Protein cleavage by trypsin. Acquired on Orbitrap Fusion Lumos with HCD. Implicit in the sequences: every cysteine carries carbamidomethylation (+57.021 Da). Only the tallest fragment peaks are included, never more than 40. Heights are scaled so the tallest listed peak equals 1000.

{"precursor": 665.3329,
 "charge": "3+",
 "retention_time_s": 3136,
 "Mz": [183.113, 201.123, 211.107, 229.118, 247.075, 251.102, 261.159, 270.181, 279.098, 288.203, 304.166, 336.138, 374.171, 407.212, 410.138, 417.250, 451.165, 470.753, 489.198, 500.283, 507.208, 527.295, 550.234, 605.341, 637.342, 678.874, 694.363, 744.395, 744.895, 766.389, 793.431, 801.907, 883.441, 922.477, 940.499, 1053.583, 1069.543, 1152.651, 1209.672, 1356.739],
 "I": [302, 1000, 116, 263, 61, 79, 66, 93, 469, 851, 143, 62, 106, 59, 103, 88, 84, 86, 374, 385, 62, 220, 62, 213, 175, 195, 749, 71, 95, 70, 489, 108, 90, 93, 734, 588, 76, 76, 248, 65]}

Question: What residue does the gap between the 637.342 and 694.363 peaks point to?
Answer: A difference of 57.021 is observed; it matches glycine (G), residue mass 57.021.

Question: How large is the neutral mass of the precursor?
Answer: It comes to 1992.977 Da, via (m/z − 1.00728) × 3.

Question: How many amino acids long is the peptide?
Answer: Residues: 17.

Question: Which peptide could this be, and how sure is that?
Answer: EVYDMFGVLFVGHPDLR (confident)

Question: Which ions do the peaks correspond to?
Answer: 201.12 a2, 211.11 b2-H2O, 229.12 b2, 247.08 internal DM, 251.10 internal YD-CO, 261.16 internal LF, 270.18 internal GVL, 279.10 internal YD, 288.20 y2, 304.17 internal FGV, 336.14 internal MFG, 374.17 b3-H2O, 410.14 internal YDM, 417.25 internal FGVL, 451.17 internal DMFG, 470.75 y8²⁺, 489.20 b4-H2O, 500.28 y4, 507.21 b4, 527.30 y9²⁺, 605.34 y11²⁺, 637.34 y5, 678.87 y12²⁺, 694.36 y6, 744.40 y13²⁺, 744.90 y13²⁺ 13C, 793.43 y7, 801.91 y14²⁺, 883.44 y15²⁺, 940.50 y8, 1053.58 y9, 1152.65 y10, 1209.67 y11, 1356.74 y12

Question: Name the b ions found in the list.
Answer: b2 and b4.